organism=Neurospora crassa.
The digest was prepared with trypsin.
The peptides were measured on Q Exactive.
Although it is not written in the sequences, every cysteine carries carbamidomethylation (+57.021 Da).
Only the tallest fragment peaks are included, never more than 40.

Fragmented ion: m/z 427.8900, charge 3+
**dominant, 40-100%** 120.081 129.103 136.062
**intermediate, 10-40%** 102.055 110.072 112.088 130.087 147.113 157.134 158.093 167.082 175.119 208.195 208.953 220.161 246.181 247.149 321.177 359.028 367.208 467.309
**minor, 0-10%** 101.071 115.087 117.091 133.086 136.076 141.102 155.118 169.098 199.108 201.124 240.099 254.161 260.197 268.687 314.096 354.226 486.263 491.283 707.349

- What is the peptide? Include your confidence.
  RKS[Phospho]LPEAVSSK
Assignment confidence: 0.99

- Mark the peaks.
  129.103	y1-18
147.113	y1
130.087	y1-17
102.055	immonium E
321.177	y3
112.088	immonium R-17
467.309	b4-98
491.283	y5
354.226	b3-98